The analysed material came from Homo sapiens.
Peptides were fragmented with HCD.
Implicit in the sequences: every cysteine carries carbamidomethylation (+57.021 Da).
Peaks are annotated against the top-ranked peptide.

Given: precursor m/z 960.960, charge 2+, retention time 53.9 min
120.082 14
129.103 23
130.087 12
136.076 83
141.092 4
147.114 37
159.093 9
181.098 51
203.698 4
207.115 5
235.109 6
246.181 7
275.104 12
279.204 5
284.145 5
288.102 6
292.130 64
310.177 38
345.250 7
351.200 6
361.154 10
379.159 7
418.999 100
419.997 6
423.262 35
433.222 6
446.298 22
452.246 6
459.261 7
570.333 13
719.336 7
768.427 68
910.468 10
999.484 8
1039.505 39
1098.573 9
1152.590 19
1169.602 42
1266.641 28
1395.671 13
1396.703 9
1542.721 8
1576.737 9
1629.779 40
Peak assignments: 147.114 is y1 +K, 246.181 is y2 +V, 345.250 is y3 +V, 446.298 is y4 +T, 910.468 is y7 +DWY, 1039.505 is y8 +E, 1152.590 is y9 +L, 1266.641 is y10 +N, 1395.671 is y11 +E, 1542.721 is y12 +F, 1629.779 is y13 +S, 292.130 is b2 +YQ, 379.159 is b3 +S, 129.103 is y1-18, 130.087 is y1-17, 275.104 is b2-17, 361.154 is b3-18, 235.109 is internal SF, 120.082 is imm. F, 136.076 is imm. Y, 159.093 is imm. W
Shortlist: {"YQSFENLEDWYTVVK": "99%"}
PTMs: none; Monoisotopic mass: 1919.8941 Da; Intensity explained: 51%; Residues whose order the peaks leave open: Y1-Q2, D9-Y11